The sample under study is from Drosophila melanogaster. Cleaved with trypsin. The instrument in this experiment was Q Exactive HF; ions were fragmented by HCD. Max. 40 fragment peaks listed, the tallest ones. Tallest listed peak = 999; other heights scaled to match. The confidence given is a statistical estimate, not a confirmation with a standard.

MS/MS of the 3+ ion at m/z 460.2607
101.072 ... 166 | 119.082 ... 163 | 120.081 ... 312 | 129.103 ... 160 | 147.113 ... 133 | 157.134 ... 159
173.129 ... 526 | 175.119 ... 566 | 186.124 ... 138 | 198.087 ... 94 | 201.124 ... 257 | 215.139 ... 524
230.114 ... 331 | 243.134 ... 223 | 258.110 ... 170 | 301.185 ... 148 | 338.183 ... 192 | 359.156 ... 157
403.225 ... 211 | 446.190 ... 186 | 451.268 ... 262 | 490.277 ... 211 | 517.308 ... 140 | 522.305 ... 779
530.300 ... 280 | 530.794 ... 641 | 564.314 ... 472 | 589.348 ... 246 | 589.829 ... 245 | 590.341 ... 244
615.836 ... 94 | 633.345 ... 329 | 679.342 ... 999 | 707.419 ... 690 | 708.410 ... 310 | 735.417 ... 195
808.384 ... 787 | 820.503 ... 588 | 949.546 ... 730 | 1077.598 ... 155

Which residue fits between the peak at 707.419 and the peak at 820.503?
Gap: 113.084 | Match: leucine or isoleucine (L/I) | Residue mass: 113.084

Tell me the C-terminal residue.
R (arginine).

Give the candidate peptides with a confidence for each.
1) LSTQEIK[Carbamidomethyl]ALYR: probable, 90%

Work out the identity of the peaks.
522.305 y4, 949.546 y7, 707.419 y5, 530.794 y8-NH3++, 820.503 y6, 175.119 y1, 173.129 a2, 215.139 internal EI-CO, 230.114 internal TQ, 633.345 y10++, 530.300 y8-H2O++, 451.268 y3, 201.124 b2, 589.829 y9++, 243.134 internal EI, 338.183 y2, 446.190 internal STQE, 258.110 internal QE, 101.072 Q immonium, 359.156 internal TQE, 1077.598 y8

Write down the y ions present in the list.
y1, y2, y3, y4, y5, y6, y7, y8, y9 and y10.

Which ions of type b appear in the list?
b2.

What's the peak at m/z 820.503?
The ion y6 gives the peak at m/z 820.503; it corresponds to the last 6 residues (IKALYR), charge 1+.